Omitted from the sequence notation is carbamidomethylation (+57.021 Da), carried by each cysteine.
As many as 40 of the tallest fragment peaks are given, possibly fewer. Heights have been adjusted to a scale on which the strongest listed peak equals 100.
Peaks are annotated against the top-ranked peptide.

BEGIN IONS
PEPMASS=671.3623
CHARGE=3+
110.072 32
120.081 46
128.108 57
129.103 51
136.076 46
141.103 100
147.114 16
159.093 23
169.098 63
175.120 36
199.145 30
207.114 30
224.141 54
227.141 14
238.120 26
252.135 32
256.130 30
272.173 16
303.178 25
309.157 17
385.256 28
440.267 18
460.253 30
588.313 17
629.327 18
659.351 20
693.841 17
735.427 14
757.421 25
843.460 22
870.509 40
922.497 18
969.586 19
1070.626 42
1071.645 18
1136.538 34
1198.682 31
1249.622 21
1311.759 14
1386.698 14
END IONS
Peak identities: 175.12 y1 +R, 272.17 y2 +P, 385.26 y3 +L, 629.33 y5 +ED, 757.42 y6 +K, 870.51 y7 +I, 969.59 y8 +V, 1070.63 y9 +T, 1198.68 y10 +Q, 1311.76 y11 +L, 735.43 y13 2+ +SA, 843.46 y15 2+ +SE, 922.50 y17 2+ +SA, 169.10 b2 +(+26.02)-AA, 256.13 b3 +S, 238.12 b3-H2O, 309.16 b4-H2O, 141.10 a2
Candidate: (+26.02)-AASASESALQTVIKEDLPR [85%]; else another sequence or form [15%]
Modifications: an acetaldehyde adduct on the N-terminus; Precursor mass error: +3.2 ppm; Share of listed intensity explained: 46%; Backbone bonds with an ion: 14 of 18; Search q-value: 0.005; Source protein: Laminin subunit alpha-3 (LAMA3, Q16787); Order taken from the database: A1-A2, S5-E6, S7-A8, E15-D16

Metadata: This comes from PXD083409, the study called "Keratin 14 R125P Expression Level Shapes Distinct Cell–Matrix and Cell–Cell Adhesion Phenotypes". Organism: Homo sapiens. Sample details: material: integrin adhesion complexes from keratinocytes; time: 72 h culture; extract: DTBP-crosslinked integrin adhesion complex isolation, in-gel trypsin digestion. Protease for the digest: trypsin. MS used: Q Exactive HF.